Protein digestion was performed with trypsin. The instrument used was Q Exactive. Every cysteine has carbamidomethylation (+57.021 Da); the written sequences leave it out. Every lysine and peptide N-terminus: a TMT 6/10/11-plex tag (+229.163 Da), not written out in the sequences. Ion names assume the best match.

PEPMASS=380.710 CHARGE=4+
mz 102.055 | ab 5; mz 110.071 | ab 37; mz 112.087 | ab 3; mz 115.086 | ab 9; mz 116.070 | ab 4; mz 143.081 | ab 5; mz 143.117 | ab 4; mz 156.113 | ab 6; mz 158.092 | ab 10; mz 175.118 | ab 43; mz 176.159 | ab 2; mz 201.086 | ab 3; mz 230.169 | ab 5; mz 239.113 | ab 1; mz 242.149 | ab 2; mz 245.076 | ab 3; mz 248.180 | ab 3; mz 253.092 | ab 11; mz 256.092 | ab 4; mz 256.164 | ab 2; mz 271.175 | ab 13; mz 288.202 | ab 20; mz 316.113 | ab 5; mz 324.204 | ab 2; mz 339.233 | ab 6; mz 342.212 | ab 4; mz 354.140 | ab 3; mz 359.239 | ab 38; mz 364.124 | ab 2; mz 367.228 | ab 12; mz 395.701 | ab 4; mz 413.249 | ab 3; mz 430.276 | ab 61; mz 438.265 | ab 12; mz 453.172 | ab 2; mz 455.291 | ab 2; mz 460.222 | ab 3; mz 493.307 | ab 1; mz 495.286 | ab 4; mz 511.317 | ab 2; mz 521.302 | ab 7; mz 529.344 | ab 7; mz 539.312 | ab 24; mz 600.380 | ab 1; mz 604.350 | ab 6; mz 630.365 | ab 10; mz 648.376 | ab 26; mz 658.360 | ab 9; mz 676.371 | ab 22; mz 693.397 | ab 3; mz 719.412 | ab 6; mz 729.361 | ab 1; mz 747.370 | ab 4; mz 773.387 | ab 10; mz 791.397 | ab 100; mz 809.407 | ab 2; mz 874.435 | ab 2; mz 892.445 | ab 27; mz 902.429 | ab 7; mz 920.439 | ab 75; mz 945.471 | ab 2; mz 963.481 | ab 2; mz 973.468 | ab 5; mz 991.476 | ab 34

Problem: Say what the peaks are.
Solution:
102.055 → immonium E
110.071 → immonium H
112.087 → immonium R-17
115.086 → internal AA-28
143.081 → internal AA
158.092 → y1-17
175.118 → y1
201.086 → internal EA
230.169 → whole tag
239.113 → internal TH
242.149 → internal AVA
245.076 → internal DE
253.092 → internal HD
256.164 → internal AAL
271.175 → y2-17
288.202 → y2
316.113 → internal DEA
339.233 → a1
342.212 → y3-17
354.140 → internal THD
359.239 → y3
367.228 → b1
413.249 → y4-17
430.276 → y4
438.265 → b2
453.172 → internal HDEA
511.317 → a3
521.302 → b3-18
529.344 → y5
539.312 → b3
600.380 → y6
648.376 → a4
658.360 → b4-18
676.371 → b4
773.387 → b5-18
791.397 → b5
892.445 → a6
902.429 → b6-18
920.439 → b6
963.481 → a7
973.468 → b7-18
991.476 → b7

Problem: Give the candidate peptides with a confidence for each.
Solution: HATHDEAVAALR, probability 99%

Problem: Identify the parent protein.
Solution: PDZ domain-containing protein (NEMVEDRAFT_v1g212569, A7SHZ9), residues 130 to 141.

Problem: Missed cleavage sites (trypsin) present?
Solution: Zero missed sites.

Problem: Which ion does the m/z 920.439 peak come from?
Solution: For m/z 920.439, the assignment is b6: the first 6 residues (HATHDE), charge 1+.

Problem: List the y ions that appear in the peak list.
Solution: y1, y2, y3, y4, y5 and y6.